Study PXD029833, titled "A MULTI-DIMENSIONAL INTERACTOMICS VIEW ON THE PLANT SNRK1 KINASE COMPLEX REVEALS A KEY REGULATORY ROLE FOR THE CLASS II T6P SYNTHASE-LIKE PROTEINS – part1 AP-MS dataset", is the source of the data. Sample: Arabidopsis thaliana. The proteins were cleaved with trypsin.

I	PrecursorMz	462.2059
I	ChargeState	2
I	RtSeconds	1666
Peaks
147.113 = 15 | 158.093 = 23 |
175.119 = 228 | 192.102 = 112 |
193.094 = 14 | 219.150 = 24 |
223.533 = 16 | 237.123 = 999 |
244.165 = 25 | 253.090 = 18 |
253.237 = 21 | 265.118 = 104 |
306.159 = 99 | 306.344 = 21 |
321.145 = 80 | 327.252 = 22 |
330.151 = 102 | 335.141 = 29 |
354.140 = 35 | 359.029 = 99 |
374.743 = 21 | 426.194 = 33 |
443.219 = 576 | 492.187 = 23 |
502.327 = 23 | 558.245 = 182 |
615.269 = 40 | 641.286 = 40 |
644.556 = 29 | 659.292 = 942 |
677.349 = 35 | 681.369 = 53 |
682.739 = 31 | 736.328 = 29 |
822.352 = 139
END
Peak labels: y(1) +R (175.119); y(2) +M (306.159); y(3) +H (443.219); y(4) +D (558.245); y(5) +T (659.292); y(5)^2+ (330.151); y(6) +Y (822.352); b(2) +TY (265.118); y(1)-NH3 (158.093); y(3)-NH3 (426.194); y(5)-H2O (641.286); y(5)-H2O^2+ (321.145); a(2) (237.123); int. TDH (354.140)
Peptide call: TYTDHMR
Confidence in the match: 99%
Monoisotopic mass: 922.3967 Da
Share of listed intensity explained: 84%
Bonds covered: 6 of 6
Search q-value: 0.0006